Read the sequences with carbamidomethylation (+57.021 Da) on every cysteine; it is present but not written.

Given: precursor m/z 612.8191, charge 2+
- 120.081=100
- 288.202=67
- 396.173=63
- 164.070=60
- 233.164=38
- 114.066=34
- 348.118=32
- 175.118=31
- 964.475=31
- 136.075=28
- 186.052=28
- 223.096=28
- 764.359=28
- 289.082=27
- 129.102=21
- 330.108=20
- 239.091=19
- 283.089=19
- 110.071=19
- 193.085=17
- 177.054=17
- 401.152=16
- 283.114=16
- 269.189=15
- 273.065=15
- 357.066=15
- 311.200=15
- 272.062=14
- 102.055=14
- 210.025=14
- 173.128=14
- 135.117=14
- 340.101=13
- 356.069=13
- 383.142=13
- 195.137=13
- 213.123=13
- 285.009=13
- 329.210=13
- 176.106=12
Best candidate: IFTVTMEDLR (0.60)
Measured neutral mass: 1223.624 Da
Fragment matches: y1 at 175.118, y2 at 288.202, y6 at 764.359, y8 at 964.475, a2 at 233.164, E immonium at 102.055, F immonium at 120.081

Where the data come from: The material is from Rattus norvegicus. Sample conditions: method: nanoLC-MS/MS, data-dependent acquisition, label-free. The peptides result from digestion with trypsin.